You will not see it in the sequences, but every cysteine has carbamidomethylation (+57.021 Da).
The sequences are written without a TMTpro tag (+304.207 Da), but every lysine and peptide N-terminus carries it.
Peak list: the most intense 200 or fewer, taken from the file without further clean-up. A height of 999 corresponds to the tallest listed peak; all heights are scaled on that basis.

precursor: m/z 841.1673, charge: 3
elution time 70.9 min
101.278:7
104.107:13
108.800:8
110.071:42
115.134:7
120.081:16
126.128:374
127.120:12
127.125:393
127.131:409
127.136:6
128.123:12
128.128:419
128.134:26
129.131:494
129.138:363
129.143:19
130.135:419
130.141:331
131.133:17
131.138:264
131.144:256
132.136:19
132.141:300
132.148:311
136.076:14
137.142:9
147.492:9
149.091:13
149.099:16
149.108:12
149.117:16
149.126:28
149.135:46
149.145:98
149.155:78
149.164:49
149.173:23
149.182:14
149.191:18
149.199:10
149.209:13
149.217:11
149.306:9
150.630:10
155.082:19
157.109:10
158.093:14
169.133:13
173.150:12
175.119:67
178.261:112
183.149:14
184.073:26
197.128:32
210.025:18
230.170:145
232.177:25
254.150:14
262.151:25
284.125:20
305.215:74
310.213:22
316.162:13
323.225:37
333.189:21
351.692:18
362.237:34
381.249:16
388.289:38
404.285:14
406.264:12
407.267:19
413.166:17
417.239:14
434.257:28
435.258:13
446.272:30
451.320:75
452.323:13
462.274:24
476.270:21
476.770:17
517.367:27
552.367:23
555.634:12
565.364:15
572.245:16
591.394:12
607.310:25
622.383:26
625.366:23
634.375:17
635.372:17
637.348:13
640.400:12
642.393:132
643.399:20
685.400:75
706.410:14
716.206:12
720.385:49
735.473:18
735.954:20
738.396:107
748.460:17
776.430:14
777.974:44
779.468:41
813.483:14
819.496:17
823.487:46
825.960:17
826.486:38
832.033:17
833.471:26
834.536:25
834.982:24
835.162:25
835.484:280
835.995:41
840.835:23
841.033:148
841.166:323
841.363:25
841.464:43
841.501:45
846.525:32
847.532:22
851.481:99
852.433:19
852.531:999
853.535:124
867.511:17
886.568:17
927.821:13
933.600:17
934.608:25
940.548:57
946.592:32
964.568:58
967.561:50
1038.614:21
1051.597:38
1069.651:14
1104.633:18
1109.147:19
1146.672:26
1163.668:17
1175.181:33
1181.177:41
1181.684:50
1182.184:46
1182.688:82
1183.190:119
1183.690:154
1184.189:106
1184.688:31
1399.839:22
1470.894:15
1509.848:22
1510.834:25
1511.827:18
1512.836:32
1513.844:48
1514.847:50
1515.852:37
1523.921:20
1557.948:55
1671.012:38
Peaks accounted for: 175.119 -> y1; 262.151 -> y2; 333.189 -> y3; 446.272 -> y4; 642.393 -> y6; 852.531 -> y8; 967.561 -> y9; 1470.894 -> y11; 735.954 -> y11++; 779.468 -> y12++; 1671.012 -> y13; 362.237 -> b1; 637.348 -> b4; 738.396 -> b5; 851.481 -> b6; 964.568 -> b7; 1051.597 -> b8; 777.974 -> b10++; 835.484 -> b11++; 940.548 -> b13++; 1038.614 -> b15++; 157.109 -> y1-H2O; 158.093 -> y1-NH3; 316.162 -> y3-NH3; 625.366 -> y6-NH3; 720.385 -> b5-H2O; 833.471 -> b6-H2O; 1104.633 -> b9-H2O; 826.486 -> b11-H2O++; 823.487 -> a6; 835.162 -> prec-H2O+++; 841.166 -> prec+++; 169.133 -> int(PV-CO); 197.128 -> int(PV); 310.213 -> int(LPV); 381.249 -> int(PVIA); 407.267 -> int(PLPV); 706.410 -> int(SAKD); 305.215 -> whole tag; 126.128 -> tag reporter; 127.120 -> tag reporter; 127.125 -> tag reporter; 127.131 -> tag reporter; 127.136 -> tag reporter; 128.123 -> tag reporter; 128.128 -> tag reporter; 128.134 -> tag reporter; 129.131 -> tag reporter; 129.138 -> tag reporter; 129.143 -> tag reporter; 130.135 -> tag reporter; 130.141 -> tag reporter; 131.133 -> tag reporter; 131.138 -> tag reporter; 131.144 -> tag reporter; 132.136 -> tag reporter; 132.141 -> tag reporter; 132.148 -> tag reporter; 643.399 -> y6 iso1; 841.501 -> prec+++ iso1; 853.535 -> y8 iso1
Assignment: GTSSTILSAKDPLPVIASR
How sure: firm, 99%
PTMs: only the fixed ones; Intensity explained: 70%; Bonds covered: 13 of 18

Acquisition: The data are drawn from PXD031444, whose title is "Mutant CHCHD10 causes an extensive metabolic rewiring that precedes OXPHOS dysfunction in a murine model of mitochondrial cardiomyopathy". Sample from Mus musculus. The digesting enzyme was trypsin. Fragment spectra were generated by HCD and measured on Orbitrap Fusion Lumos.